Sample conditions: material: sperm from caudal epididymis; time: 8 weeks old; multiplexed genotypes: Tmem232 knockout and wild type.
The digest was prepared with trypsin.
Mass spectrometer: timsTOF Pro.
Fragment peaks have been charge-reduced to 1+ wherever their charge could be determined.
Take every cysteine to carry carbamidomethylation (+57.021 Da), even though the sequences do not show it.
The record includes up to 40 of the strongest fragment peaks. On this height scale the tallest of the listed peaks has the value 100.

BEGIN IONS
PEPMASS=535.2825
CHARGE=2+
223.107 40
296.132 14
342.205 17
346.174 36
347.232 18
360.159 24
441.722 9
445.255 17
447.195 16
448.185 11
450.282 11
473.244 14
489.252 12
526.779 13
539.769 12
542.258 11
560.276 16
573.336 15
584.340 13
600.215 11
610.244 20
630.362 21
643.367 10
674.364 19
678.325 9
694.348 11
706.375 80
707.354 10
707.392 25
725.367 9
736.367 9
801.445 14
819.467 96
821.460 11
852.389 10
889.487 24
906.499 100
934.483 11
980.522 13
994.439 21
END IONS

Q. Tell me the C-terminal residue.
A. Lysine, symbol K.

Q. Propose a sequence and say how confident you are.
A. YSLMDLLSK (confidence 99%)

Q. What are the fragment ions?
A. 906.499 [y8]; 819.467 [y7]; 706.375 [y6]; 223.107 [a2]; 346.174 [b3-H2O]; 889.487 [y8-NH3]; 360.159 [int(LMD)]; 610.244 [b5]; 347.232 [y3]; 342.205 [int(DLL)]; 447.195 [int(SLMD)]; 473.244 [int(LMDL)]; 801.445 [y7-H2O]; 526.779 [prec-NH3²⁺]